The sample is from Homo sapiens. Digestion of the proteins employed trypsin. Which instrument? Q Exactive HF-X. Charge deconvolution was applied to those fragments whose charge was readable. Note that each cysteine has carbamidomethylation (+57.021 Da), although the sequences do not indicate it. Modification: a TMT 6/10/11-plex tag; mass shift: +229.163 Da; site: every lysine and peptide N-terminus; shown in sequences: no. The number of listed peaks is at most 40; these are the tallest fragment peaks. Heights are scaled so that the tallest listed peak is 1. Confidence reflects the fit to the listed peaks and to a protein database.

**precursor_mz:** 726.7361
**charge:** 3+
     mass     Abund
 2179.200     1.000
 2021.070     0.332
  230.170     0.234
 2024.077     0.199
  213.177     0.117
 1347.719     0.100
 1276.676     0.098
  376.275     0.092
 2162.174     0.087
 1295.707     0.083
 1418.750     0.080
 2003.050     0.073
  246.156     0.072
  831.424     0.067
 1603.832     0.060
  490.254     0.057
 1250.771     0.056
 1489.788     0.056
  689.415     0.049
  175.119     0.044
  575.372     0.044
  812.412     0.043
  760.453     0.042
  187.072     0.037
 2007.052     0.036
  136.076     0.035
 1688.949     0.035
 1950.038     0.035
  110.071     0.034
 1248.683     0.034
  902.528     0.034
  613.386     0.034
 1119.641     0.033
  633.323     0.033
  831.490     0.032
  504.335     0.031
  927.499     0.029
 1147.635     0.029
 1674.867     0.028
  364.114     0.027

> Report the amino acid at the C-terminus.
K = lysine.

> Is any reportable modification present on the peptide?
Nope.

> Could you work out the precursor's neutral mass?
It is 2177.186 Da, since (m/z − 1.00728) × 3 gives that value.

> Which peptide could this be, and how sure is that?
MEWNKEAAANAQK - almost certain, 99%

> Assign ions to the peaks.
230.17 whole tag
376.28 y1
490.25 b2
504.34 y2
575.37 y3
689.42 y4
760.45 y5
831.49 y6
902.53 y7
1119.64 a5
1147.64 b5
1248.68 a6
1276.68 b6
1347.72 b7
1418.75 b8
1489.79 b9
1603.83 b10
1674.87 b11
1688.95 y11